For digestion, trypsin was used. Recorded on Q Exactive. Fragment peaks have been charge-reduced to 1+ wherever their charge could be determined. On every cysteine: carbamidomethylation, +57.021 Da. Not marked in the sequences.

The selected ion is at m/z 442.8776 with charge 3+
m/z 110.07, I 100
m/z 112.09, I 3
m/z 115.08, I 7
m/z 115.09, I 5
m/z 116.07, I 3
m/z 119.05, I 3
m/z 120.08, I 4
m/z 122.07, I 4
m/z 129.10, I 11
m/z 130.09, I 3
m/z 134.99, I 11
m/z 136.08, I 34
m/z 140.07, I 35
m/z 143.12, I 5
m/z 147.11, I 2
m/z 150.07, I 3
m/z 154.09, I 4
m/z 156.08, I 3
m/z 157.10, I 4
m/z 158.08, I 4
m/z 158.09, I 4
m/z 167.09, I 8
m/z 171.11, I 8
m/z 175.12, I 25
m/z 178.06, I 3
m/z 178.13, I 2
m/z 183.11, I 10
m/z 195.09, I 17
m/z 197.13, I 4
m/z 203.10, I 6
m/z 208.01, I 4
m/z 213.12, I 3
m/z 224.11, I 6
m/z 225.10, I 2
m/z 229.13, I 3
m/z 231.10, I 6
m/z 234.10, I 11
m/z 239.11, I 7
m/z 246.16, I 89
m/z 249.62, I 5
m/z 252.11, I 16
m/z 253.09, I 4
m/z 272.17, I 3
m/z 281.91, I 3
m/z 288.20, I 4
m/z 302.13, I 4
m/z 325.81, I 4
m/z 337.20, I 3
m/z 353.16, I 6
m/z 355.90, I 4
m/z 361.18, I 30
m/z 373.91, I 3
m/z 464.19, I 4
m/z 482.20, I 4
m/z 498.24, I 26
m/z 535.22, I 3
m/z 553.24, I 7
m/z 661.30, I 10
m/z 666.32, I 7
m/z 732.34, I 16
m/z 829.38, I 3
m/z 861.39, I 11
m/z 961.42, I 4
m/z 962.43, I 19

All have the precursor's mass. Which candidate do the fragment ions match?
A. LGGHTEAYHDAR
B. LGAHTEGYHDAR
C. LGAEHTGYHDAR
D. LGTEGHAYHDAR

Answer: A

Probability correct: 99%
Assignments: 110.07 = imm. H, 112.09 = imm. R-NH3, 136.08 = imm. Y, 143.12 = a2+, 158.09 = y1-NH3+, 167.09 = internal-GH-CO, 171.11 = b2+, 175.12 = y1+, 195.09 = internal-GH, 203.10 = internal-TE-CO, 225.10 = internal-HD-CO, 229.13 = y2-NH3+, 231.10 = internal-TE, 239.11 = internal-HT, 246.16 = y2+, 249.62 = y4++, 252.11 = internal-GGH, 253.09 = internal-HD, 302.13 = internal-TEA, 353.16 = internal-GGHT, 361.18 = y3+, 498.24 = y4+, 661.30 = y5+, 666.32 = b7+, 732.34 = y6+, 829.38 = b8+, 861.39 = y7+, 962.43 = y8+